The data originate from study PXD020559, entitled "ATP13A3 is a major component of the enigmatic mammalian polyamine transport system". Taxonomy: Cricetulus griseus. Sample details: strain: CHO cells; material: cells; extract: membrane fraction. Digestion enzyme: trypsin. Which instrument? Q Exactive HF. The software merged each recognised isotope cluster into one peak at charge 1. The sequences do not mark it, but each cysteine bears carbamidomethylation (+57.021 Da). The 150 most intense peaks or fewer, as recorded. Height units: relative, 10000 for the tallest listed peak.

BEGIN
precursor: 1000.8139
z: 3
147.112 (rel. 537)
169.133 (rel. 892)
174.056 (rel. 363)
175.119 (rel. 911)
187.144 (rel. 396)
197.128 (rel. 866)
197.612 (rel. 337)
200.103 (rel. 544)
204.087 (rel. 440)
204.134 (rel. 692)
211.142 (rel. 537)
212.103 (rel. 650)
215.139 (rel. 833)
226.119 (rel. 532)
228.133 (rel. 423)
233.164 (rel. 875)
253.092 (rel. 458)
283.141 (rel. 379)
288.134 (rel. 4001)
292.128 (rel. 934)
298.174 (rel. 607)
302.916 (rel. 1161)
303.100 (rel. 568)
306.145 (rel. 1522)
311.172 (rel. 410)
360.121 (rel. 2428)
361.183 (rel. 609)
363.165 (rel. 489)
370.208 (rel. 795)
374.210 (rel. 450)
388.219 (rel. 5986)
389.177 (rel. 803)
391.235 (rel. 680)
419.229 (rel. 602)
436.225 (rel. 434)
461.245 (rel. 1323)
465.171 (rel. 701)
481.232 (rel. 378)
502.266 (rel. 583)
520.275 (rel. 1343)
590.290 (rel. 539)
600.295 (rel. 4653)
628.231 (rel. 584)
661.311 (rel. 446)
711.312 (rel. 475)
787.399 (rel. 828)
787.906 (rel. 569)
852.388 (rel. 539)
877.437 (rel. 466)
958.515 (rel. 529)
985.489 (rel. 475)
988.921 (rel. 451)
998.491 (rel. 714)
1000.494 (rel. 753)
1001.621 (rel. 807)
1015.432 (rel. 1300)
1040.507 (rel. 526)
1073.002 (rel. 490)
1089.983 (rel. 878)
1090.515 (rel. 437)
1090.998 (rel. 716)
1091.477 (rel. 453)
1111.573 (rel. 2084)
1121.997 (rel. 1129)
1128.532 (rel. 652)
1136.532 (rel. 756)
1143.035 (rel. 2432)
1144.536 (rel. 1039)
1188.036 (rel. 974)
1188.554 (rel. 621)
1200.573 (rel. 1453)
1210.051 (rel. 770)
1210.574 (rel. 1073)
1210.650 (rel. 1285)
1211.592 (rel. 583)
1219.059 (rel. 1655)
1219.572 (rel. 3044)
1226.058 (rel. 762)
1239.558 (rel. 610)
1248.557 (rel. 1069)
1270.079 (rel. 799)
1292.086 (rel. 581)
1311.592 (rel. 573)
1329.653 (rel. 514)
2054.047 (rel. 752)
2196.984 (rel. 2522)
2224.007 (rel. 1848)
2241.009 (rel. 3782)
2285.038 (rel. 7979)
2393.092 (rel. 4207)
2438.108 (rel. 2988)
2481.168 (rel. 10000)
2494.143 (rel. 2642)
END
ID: unidentified